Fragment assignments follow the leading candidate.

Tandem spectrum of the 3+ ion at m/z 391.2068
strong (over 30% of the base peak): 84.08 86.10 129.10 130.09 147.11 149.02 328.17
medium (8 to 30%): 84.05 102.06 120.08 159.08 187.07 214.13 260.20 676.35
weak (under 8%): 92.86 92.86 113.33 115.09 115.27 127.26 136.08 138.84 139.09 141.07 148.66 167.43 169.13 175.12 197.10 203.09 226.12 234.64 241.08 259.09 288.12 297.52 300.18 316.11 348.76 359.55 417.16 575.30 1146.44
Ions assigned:
| m/z | ion |
|---|---|
| 147.11 | y1 +K |
| 260.20 | y2 +I |
| 575.30 | y5 +GEE |
| 676.35 | y6 +T |
| 214.13 | b2 +GR |
| 328.17 | b3 +N |
| 129.10 | y1-H2O |
| 130.09 | y1-NH3 |
| 197.10 | b2-NH3 |
| 300.18 | a3 |
| 141.07 | int TG-H2O |
| 159.08 | int TG |
| 187.07 | int GE |
| 241.08 | int EE-H2O |
| 259.09 | int EE |
| 288.12 | int TGE |
| 316.11 | int GEE |
| 417.16 | int TGEE |
| 84.05 | Imm-E-H2O |
| 84.08 | Imm-K-NH3 |
| 86.10 | Imm-L/I |
| 102.06 | Imm-E |
Candidate peptides: {"GRNPATGEEIK": "99%"}
Modifications: none
Molecular formula: C48H82N16O18
Theoretical neutral mass: 1170.5993 Da
Intensity explained: 78%
Neutral mass: 1170.599 Da

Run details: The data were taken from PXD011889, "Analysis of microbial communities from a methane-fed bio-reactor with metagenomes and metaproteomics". Recorded for this sample: organism: bioreactor microbial community (Methylocystis, Pseudoxanthomonas, Meiothermus); treatment: methane with selenate as electron acceptor. The peptides result from digestion with trypsin. Mass spectrometer: Q Exactive Plus. Fragmentation method: HCD.